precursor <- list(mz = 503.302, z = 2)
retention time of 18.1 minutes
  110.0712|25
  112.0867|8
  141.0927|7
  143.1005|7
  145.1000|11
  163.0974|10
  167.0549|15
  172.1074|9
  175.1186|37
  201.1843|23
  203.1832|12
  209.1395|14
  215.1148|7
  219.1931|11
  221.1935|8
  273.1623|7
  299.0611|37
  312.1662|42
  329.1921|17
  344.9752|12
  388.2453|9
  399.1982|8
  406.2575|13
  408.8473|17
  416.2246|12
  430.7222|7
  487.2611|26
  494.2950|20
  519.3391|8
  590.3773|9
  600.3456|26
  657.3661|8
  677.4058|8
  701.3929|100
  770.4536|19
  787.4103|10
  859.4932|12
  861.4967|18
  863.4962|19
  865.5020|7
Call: (itraq8)-TIASPGR, probability 98%
Elemental formula: C36[13C]7H76N13[15N]O13
Calculated monoisotopic mass: 1004.5921 Da
Backbone bonds with an ion: 5 of 6
Residues whose order the peaks leave open: P5-G6
What each peak is: 112.09 imm(R-17), 175.12 y(1), 215.11 y(2)-17, 312.17 y(3)-17, 329.19 y(3), 399.20 y(4)-17, 406.26 b(1), 416.22 y(4), 487.26 y(5), 494.30 prec-18^2, 519.34 b(2), 590.38 b(3), 600.35 y(6), 677.41 b(4)

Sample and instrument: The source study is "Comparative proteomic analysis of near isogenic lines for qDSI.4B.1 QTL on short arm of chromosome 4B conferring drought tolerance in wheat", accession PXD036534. Species of origin: Triticum aestivum. Experimental condition: strain: near-isogenic line pair qDSI.4B.1-8; material: flag leaf; time: 7 days after anthesis; fraction: 8. Enzyme: trypsin. Instrument = Q Exactive HF.